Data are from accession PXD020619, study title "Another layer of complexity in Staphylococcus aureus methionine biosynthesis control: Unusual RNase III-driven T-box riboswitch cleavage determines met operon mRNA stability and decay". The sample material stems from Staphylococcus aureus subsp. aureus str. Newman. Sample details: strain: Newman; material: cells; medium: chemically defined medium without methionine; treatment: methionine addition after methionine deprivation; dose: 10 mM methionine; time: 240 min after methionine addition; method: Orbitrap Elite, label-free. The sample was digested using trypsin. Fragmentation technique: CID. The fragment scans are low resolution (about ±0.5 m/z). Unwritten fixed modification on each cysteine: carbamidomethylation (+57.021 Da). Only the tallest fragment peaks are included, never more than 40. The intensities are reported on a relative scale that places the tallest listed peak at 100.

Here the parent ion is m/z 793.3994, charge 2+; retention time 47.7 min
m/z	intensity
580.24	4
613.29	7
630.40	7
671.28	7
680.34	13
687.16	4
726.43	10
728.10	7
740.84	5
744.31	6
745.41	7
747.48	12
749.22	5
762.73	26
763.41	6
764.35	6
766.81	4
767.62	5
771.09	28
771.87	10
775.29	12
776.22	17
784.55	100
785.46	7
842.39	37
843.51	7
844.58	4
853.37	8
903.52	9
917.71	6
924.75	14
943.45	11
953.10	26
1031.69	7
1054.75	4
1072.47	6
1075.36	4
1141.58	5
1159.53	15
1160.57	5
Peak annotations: 630.40 = y5 | 745.41 = y6 | 842.39 = y7 | 943.45 = y8 | 1072.47 = y9 | 1159.53 = y10 | 580.24 = y10 2+ | 680.34 = y12 2+ | 744.31 = b7 | 613.29 = y5-NH3 | 1141.58 = y10-H2O | 726.43 = b7-H2O | 784.55 = prec-H2O 2+ | 843.51 = y7 M+1 | 1160.57 = y10 M+1
Candidate peptides:
#1 IISISETPN[+0.9840]HNTMK	probable
#2 IISISETPNHN[+0.9840]TMK	unlikely
Too few site-determining ions to place the modification firmly.
Modifications: deamidation on N9 | Molecular formula: C67H112N18O24S | Calculated monoisotopic mass: 1584.7818 Da | Source protein: Uncharacterized protein (NWMN_1341, A0A0H3KCR3) | Taxon: Staphylococcus aureus | Order not shown by the fragments: S3-I4, H10-K14